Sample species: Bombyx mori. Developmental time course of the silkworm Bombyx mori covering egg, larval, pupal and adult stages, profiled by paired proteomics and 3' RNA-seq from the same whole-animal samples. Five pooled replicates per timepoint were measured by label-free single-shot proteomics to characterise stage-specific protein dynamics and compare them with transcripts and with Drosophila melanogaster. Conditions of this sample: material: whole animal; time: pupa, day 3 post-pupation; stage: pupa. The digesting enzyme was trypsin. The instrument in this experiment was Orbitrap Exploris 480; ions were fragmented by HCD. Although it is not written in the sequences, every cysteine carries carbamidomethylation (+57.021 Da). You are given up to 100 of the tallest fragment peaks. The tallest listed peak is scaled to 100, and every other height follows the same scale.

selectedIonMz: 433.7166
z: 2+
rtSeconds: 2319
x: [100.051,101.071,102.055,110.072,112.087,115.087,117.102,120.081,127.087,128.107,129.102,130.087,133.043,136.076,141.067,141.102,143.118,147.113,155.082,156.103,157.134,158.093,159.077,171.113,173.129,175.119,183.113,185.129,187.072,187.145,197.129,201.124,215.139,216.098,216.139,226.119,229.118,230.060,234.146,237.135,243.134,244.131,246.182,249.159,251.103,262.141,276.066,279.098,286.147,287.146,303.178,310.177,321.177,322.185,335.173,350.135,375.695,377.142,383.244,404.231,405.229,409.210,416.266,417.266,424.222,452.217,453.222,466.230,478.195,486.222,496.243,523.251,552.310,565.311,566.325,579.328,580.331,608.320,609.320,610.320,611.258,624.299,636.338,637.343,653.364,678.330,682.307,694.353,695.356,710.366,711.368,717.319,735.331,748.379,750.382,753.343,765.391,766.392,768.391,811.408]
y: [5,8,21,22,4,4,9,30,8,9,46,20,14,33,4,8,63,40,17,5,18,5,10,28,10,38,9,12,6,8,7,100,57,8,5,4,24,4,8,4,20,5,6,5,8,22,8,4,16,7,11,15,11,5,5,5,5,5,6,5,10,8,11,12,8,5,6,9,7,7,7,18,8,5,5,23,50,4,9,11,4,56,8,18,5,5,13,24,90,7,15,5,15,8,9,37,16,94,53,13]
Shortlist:
1) LETGGFDK	99%
Chemical formula: C38H59N9O14
Precursor mass error: +0.6 ppm
Matched intensity: 25%
Precursor neutral mass: 865.419 Da
Peak identities: 102.055 immonium E | 120.081 immonium F | 129.102 y1-H2O+ | 130.087 y1-NH3+ | 147.113 y1+ | 215.139 a2+ | 216.098 internal-TGG | 243.134 b2+ | 244.131 y2-H2O+ | 262.141 y2+ | 409.210 y3+ | 466.230 y4+ | 523.251 y5+ | 624.299 y6+ | 735.331 y7-H2O+ | 753.343 y7+